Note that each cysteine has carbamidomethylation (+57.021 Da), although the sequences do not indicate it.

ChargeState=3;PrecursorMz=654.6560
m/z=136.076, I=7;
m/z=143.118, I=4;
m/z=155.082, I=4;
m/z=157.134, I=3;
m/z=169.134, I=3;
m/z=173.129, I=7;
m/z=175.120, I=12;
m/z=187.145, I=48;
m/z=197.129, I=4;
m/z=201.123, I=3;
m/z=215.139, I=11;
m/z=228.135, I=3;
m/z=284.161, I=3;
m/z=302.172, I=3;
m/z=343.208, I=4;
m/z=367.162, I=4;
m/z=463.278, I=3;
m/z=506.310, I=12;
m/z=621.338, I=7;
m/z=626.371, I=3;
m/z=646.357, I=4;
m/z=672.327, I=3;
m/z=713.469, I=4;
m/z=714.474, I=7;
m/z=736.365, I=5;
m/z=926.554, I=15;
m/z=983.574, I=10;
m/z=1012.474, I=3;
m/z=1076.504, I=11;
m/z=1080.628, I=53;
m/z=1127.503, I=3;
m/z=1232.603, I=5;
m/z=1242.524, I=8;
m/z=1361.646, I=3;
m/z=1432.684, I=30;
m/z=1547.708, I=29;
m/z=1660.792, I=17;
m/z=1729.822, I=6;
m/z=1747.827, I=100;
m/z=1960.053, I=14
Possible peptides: {"TLSLDAERPGADDDFALR": "very high, 99%"}
Mods: none
Elemental formula: C83H132N24O31
Monoisotopic mass: 1960.9490 Da
Error: -1.5 ppm
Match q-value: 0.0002
From protein: RNA polymerase sigma factor SigF (sigF8, A0ABY3ZBE8)
Neutral mass: 1960.946 Da
Order not fixed by the main ion series: T1-L2, P9-D12, F15-L17
Marked peaks: 1747.827 (y16), 187.145 (a2), 1432.684 (y13), 1547.708 (y14), 1660.792 (y15), 506.310 (y4), 175.120 (y1), 215.139 (b2), 1076.504 (y10), 173.129 (int(LS-CO)), 621.338 (y5), 1729.822 (y16-H2O), 1232.603 (y11), 736.365 (y6), 155.082 (int(PG)), 197.129 (b2-H2O), 201.123 (int(LS)), 302.172 (b3), 284.161 (b3-H2O), 1361.646 (y12), 672.327 (y12-H2O++)

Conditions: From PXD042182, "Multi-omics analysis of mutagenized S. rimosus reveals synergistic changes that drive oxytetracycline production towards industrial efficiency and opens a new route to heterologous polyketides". Sample origin: Streptomyces rimosus subsp. rimosus. Experimental condition: material: cells. The proteins were cleaved with trypsin. The experiment used Q Exactive HF as its mass spectrometer. The software merged each recognised isotope cluster into one peak at charge 1.